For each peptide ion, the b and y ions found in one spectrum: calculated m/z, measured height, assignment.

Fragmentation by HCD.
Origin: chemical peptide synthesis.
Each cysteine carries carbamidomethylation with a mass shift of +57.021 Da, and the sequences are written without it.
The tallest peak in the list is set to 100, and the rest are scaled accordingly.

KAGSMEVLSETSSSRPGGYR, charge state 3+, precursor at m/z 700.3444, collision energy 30
200.139	3	b2
475.233	2	b5
534.265	17	y10^2+
549.278	6	y5
604.276	2	b6
642.302	16	y12^2+
698.844	25	y13^2+
703.344	6	b7
748.379	20	y14^2+
775.878	2	b15^2+
812.900	28	y15^2+
816.428	2	b8
878.420	23	y16^2+
879.443	2	y8
921.936	11	y17^2+
950.447	78	y18^2+
985.965	100	y19^2+

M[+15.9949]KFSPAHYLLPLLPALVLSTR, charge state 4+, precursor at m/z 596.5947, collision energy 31
175.119	5	y1
276.138	3	b2
276.167	4	y2
363.199	29	y3
428.766	91	y8^2+
476.283	59	y4
489.729	12	b8^2+
542.302	5	b14^3+
546.271	18	b9^2+
575.351	58	y5
602.813	69	b10^2+
651.339	43	b11^2+
688.435	46	y6
707.881	100	b12^2+
759.472	29	y7
764.423	63	b13^2+
848.468	12	b15^2+
856.525	75	y8
905.010	4	b16^2+
1204.618	13	b10

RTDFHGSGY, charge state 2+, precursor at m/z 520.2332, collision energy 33
182.081	63	y1
239.103	26	y2
329.159	52	b5^2+
357.670	40	b6^2+
373.183	74	b3
401.186	24	b7^2+
429.696	23	b8^2+
520.251	100	b4

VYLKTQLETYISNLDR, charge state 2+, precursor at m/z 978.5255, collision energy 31
175.119	30	y1
263.139	100	b2
290.146	6	y2
376.223	28	b3
403.230	5	y3
504.318	13	b4
517.273	7	y4
604.305	32	y5
605.366	28	b5
717.389	21	y6
733.424	19	b6
790.918	64	y13^2+
846.508	14	b7
847.460	45	y14^2+
880.452	22	y7
928.991	13	y15^2+
975.551	7	b8
981.500	44	y8
1076.599	2	b9
1110.543	64	y9
1223.627	49	y10
1239.662	4	b10
1351.685	46	y11
1452.733	89	y12
1580.828	13	y13
1693.912	5	y14

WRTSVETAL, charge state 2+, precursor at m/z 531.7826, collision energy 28
132.102	40	y1
203.139	14	y2
430.717	4	b7^2+
532.298	100	y5
720.377	9	y7
860.426	15	b7
931.463	13	b8

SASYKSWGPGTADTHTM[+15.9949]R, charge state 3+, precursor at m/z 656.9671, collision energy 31
159.076	100	b2
175.119	72	y1
212.105	17	y3^2+
246.108	20	b3
280.634	14	y4^2+
322.154	12	y2
331.158	58	y5^2+
388.671	12	y6^2+
423.202	34	y3
424.190	26	y7^2+
474.714	33	y8^2+
537.267	15	b5
551.751	59	y10^2+
560.261	22	y4
580.262	88	y11^2+
624.299	20	b6
661.309	42	y5
673.301	36	y12^2+
716.817	48	y13^2+
776.336	68	y6
780.865	36	y14^2+
810.378	17	b7
847.373	41	y7
862.396	20	y15^2+
867.400	36	b8
905.912	60	y16^2+
941.431	27	y17^2+
1005.442	19	y9
1102.495	18	y10
1159.516	19	y11

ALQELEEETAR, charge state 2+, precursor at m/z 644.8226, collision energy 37
175.119	31	y1
185.128	38	b2
246.156	12	y2
313.187	24	b3
347.204	33	y3
424.211	3	y7^2+
442.230	14	b4
476.246	41	y4
555.314	1	b5
605.289	76	y5
734.332	100	y6
847.416	100	y7
976.458	90	y8
1104.517	34	y9
1114.526	1	b10
1217.601	1	y10